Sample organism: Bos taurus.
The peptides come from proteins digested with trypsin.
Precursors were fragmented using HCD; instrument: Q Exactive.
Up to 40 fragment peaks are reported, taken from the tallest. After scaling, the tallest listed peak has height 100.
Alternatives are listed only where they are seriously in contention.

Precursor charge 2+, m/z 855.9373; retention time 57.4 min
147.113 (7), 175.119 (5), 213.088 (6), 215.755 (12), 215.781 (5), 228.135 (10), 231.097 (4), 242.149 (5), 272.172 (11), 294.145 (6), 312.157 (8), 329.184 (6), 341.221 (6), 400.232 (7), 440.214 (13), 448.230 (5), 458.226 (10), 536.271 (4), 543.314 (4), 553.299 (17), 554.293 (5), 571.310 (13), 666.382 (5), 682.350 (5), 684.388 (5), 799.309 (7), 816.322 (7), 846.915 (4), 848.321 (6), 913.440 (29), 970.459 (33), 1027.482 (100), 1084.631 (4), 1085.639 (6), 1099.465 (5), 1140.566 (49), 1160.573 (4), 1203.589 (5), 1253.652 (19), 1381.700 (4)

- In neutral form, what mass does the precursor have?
  The value is 1709.860 Da, the product of (m/z − 1.00728) and 2.

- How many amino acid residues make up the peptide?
  The peptide is 17 residues long.

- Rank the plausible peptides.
  ETVQLLGGPGTEEGAPR
Confidence: 99%
Lower-ranked matches: none in contention

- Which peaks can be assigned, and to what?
  y1 at 175.119, y2 at 272.172, y4 at 400.232, y9 at 913.440, y10 at 970.459, y11 at 1027.482, y12 at 1140.566, y13 at 1253.652, y14 at 1381.700, b2 at 231.097, b4 at 458.226, b5 at 571.310, b6 at 684.388, y14-H2O 2+ at 682.350, b2-H2O at 213.088, b3-H2O at 312.157, b4-H2O at 440.214, b5-H2O at 553.299, b6-H2O at 666.382, a5 at 543.314, internal-VQ at 228.135, internal-QL at 242.149, internal-TVQ at 329.184, internal-VQL at 341.221

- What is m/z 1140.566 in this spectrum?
  That peak, m/z 1140.566, is y12: the last 12 residues (LGGPGTEEGAPR), charge 1+.